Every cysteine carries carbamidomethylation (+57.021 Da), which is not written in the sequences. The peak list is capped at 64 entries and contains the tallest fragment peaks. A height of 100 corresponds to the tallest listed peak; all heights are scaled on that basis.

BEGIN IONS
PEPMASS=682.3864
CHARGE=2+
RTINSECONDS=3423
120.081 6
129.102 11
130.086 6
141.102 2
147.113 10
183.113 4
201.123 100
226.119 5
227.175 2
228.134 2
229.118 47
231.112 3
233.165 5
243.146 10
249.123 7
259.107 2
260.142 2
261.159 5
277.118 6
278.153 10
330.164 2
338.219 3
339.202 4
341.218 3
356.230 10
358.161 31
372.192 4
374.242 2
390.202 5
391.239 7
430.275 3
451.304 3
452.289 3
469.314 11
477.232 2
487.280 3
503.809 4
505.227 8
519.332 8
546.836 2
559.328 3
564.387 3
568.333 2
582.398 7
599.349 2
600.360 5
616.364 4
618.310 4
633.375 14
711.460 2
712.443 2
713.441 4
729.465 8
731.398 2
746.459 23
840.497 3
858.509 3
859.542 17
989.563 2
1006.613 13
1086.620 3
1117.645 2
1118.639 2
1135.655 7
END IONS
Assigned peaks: a2 = 201.12; b2 = 229.12; b3 = 358.16; y6 = 746.46; y7 = 859.54; y5 = 633.38; y8 = 1006.61; y1-H2O = 129.10; internal LLNK = 469.31; y1 = 147.11; y2 = 278.15; internal NK = 243.15; internal LNK = 356.23; y4 = 519.33; b4 = 505.23; internal EF-CO = 249.12; y3 = 391.24; y9 = 1135.66; y1-NH3 = 130.09; internal EF = 277.12; immonium F = 120.08; internal LEF = 390.20; internal FL-CO = 233.17; internal FL = 261.16; b5 = 618.31; internal LEF-H2O = 372.19; y10-NH3²⁺ = 616.36; y8²⁺ = 503.81; internal LLN = 341.22; y9-H2O²⁺ = 559.33; b9 = 1086.62; y7²⁺ = 430.28; internal LN = 228.13; b6 = 731.40; a3 = 330.16; internal LL = 227.18; internal EF-H2O = 259.11; internal FLL = 374.24; y9-H2O M+1 = 1118.64; y2-H2O = 260.14; y9-H2O = 1117.65; a4 = 477.23; y9²⁺ = 568.33
Putative peptide: DLEFLLNKLMK (secure, 99%)
PTMs: none
Precursor mass error: +0.1 ppm
Matched intensity: 85%
Backbone bonds with an ion: 9 of 10

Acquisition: Sample details: run type: standard. These are HCD spectra. These are synthetic peptides, not a digest.